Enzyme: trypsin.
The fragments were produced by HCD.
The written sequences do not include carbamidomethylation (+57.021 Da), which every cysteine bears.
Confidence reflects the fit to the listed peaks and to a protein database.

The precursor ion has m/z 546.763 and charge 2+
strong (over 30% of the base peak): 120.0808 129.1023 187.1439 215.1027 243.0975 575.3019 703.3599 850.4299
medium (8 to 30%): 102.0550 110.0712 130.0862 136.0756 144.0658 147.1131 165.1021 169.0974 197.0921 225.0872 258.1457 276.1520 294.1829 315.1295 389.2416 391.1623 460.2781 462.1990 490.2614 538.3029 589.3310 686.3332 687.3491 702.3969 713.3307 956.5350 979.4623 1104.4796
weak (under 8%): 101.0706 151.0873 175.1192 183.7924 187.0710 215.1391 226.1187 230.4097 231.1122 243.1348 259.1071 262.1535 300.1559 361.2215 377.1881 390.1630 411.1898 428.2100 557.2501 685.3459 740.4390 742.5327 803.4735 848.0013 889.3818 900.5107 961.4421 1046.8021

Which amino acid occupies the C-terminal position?
Residue: lysine (K).

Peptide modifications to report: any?
Yes, modified as follows: acetylation on the N-terminus.

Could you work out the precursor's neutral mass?
Subtract 1.00728 from the m/z and multiply the result by 2: 1091.511 Da.

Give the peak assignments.
  101.0706 imm(Q)
  102.0550 imm(E)
  120.0808 imm(F)
  129.1023 y1-H2O
  130.0862 y1-NH3
  147.1131 y1
  187.0710 internal DA
  215.1027 a2
  215.1391 internal LE-CO
  225.0872 b2-H2O
  243.0975 b2
  243.1348 internal LE
  258.1457 y2-H2O
  276.1520 y2
  300.1559 internal DAL
  315.1295 internal QDA
  389.2416 y3
  390.1630 b3
  391.1623 internal FQD
  428.2100 internal QDAL
  460.2781 y4
  462.1990 internal FQDA
  575.3019 y5
  685.3459 y6-H2O
  686.3332 y6-NH3
  703.3599 y6
  850.4299 y7
  979.4623 y8

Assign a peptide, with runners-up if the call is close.
[Acetyl]-AEFQDALEK (almost certain, 99%)

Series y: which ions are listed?
y1, y2, y3, y4, y5, y6, y7 and y8.